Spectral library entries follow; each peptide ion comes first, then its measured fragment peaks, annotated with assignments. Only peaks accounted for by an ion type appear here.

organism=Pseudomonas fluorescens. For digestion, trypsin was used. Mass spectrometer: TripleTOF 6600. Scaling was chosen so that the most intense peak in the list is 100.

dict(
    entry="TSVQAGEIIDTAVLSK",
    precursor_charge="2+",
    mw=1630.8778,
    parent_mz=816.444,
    mz=[86.096, 189.087, 228.135, 234.147, 270.147, 288.155, 347.230, 416.213, 446.294, 469.242, 470.230, 487.251, 517.331, 618.378, 655.301, 672.874, 673.320, 733.406, 768.391, 786.391, 846.494, 899.476, 959.577, 1088.618, 1145.638, 1216.679, 1327.717, 1344.744, 1398.740, 1443.809, 1631.884],
    ab=[2, 2, 4, 3, 7, 2, 4, 7, 3, 4, 2, 12, 2, 8, 2, 2, 9, 16, 3, 5, 34, 4, 28, 9, 77, 57, 5, 16, 2, 2, 100],
    label=["Imm-L/I", "b2", "internal-VQ", "y2", "b3-H2O", "b3", "y3", "b4", "y4", "b5-H2O", "b5-NH3", "b5", "y5", "y6", "b7-H2O", "y13(2+)", "b7", "y7", "b8-H2O", "b8", "y8", "b9", "y9", "y10", "y11", "y12", "y13-NH3", "y13", "b14", "y14", "prec"]
)
Confidence in the match: very strong

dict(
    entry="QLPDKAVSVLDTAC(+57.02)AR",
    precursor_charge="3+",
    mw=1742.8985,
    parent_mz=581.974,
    mz=[86.097, 143.117, 171.113, 214.156, 242.151, 406.184, 454.224, 477.224, 511.283, 578.270, 675.292, 693.299, 735.407, 788.376, 806.383, 808.423, 821.454, 822.434, 839.459, 905.456, 921.505, 938.529, 974.482, 992.480, 1091.547, 1162.593, 1502.759],
    ab=[11, 3, 5, 15, 9, 7, 3, 15, 7, 41, 5, 90, 3, 4, 45, 20, 3, 8, 4, 7, 13, 8, 3, 31, 9, 7, 100],
    label=["Imm-L/I", "internal-AV-CO", "internal-AV", "a2", "b2", "y3", "b4", "y4", "internal-PDKAV", "y5", "y6-H2O", "y6", "b7-NH3", "y7-H2O", "y7", "y15(2+)", "b8-H2O", "b8-NH3", "b8", "y8", "b9-NH3", "b9", "y9-H2O", "y9", "y10", "y11", "y14"]
)
Confidence in the match: very strong

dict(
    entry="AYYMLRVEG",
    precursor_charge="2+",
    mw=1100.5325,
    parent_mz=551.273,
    mz=[86.099, 136.077, 207.113, 235.109, 398.176, 460.248, 529.216, 573.333, 642.295, 704.373, 798.403, 867.444, 897.479, 1026.526, 1101.545],
    ab=[2, 7, 8, 6, 2, 2, 2, 14, 2, 28, 4, 74, 2, 3, 100],
    label=["Imm-L/I", "Imm-Y", "a2", "b2", "b3", "y4", "b4", "y5", "b5", "y6", "b6", "y7", "b7", "b8", "prec"]
)
Confidence in the match: very strong